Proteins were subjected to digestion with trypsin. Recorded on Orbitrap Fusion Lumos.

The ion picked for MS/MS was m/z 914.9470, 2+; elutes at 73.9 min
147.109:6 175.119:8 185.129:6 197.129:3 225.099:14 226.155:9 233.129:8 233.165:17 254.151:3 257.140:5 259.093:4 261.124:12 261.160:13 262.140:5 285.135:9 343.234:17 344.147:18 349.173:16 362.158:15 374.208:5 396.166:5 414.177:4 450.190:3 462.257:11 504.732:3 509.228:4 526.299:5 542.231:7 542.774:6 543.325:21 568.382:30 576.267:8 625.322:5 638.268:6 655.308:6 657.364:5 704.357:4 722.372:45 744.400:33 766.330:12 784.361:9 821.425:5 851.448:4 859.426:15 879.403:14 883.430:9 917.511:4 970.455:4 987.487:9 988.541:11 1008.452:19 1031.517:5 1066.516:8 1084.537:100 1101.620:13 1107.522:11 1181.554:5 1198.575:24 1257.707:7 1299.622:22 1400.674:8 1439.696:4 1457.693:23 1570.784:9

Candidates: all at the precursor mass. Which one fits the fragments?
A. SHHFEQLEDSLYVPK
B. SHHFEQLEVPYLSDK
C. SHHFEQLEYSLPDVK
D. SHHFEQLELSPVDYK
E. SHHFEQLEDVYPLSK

B fits best.

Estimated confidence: secure, 99%
Ion assignments: 722.372 y6 | 1008.452 b8 | 344.147 b3-H2O | 349.173 y3 | 362.158 b3 | 879.403 b7 | 225.099 b2 | 766.330 b6 | 462.257 y4 | 1107.522 b9 | 576.267 PYLSD internal | 638.268 b5 | 374.208 PYL internal | 262.140 y2 | 396.166 HFE-H2O internal | 625.322 y5 | 704.357 y6-H2O | 509.228 b4 | 414.177 HFE internal | 504.732 b8++